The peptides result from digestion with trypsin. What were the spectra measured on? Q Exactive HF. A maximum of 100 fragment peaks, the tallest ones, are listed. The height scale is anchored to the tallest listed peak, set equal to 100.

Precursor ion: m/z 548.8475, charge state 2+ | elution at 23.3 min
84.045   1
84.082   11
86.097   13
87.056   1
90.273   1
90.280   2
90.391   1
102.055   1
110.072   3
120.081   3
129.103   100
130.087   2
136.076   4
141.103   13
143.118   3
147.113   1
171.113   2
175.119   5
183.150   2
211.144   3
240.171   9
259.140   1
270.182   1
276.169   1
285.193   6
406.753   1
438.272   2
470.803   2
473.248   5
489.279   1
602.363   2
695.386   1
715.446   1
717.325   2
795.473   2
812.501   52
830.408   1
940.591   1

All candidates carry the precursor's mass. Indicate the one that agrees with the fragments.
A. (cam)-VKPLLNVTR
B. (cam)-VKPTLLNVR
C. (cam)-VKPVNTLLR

A fits best. b and y ions matched: 10 for A, 7 for B and 7 for C.

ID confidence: 85%
Explained peaks: K-NH3 immonium 84.082, L/I immonium 86.097, N immonium 87.056, a1 129.103, y1 175.119, int. PL-CO 183.150, int. PL 211.144, y2-NH3 259.140, y2 276.169, b2 285.193, y7++ 406.753, int. PLLN 438.272, y8++ 470.803, y4 489.279, y5 602.363, y6 715.446, y7-NH3 795.473, y7 812.501, y8 940.591